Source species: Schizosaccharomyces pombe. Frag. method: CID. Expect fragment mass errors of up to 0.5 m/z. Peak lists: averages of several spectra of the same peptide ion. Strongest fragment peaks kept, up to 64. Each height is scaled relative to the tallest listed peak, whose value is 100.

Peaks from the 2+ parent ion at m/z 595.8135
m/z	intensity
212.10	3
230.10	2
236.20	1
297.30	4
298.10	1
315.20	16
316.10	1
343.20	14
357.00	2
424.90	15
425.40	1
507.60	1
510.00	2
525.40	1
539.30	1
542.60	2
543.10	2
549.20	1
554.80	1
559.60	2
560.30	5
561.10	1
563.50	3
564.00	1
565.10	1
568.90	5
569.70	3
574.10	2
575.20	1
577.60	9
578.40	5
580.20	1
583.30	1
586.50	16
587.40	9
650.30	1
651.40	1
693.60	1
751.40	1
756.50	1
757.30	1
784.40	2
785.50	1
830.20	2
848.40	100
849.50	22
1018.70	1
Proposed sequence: ATGIPTTNLM(+15.99)R (0.99)
Species: Schizosaccharomyces pombe
Order not fixed by the main ion series: G3-I4, P5-R11
Explained peaks:
ion	m/z
b3-H2O+	212.10
a4+	315.20
b4+	343.20
y7++	424.90
y9++	510.00
y10++	560.30
prec-H2O++	586.50
y7+	848.40
y7+ isotope	849.50